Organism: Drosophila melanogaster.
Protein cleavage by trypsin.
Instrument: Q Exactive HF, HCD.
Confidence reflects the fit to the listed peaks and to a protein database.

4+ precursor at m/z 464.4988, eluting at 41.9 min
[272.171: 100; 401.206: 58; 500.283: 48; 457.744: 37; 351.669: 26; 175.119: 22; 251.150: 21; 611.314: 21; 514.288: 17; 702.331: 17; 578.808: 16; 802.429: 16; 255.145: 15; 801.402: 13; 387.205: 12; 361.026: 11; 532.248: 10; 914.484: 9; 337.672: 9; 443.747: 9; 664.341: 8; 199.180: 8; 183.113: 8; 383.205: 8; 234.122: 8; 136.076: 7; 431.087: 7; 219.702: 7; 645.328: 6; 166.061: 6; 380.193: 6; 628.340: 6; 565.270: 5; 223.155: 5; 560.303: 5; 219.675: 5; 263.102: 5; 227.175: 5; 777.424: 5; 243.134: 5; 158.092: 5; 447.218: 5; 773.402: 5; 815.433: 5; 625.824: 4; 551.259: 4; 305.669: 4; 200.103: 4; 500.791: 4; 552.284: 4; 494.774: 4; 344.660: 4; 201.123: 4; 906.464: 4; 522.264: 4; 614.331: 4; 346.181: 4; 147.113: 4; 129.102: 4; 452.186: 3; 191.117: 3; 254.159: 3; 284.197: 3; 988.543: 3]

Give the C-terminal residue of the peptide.
It is arginine (R).

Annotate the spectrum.
y1 +R (175.119), y2 +P (272.171), y4 +VE (500.283), y5 +Q (628.340), b2 +LH (251.150), b3 +E (380.193), b5 +GQ (565.270), b6 +H (702.331), b6²⁺ (351.669), b7 +V (801.402), b7²⁺ (401.206), b8 +L (914.484), b8²⁺ (457.744), b9²⁺ +L (514.288), b10²⁺ +E (578.808), b11²⁺ +A (614.331), y1-NH3 (158.092), y2-H2O (254.159), y2-NH3 (255.145), y3-H2O (383.205), y5-NH3 (611.314), y5-H2O²⁺ (305.669), a2 (223.155), a7 (773.402), internal-LL-CO (199.180), internal-AQ (200.103), internal-LL (227.175), internal-LE (243.134), internal-HEGQ (452.186)

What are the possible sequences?
LHEGQHVLLEAQVEPR
Confidence: 90%

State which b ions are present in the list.
b2, b3, b5, b6, b7, b8, b9, b10 and b11.

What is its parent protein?
Titin (sls, Q9I7U4), residues 2634 to 2649.

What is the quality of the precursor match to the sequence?
-4.7 ppm, based on a calculated m/z of 464.5010.

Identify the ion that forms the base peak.
The peak at m/z 272.171 comes from y2, that is, the last 2 residues (PR), charge 1+.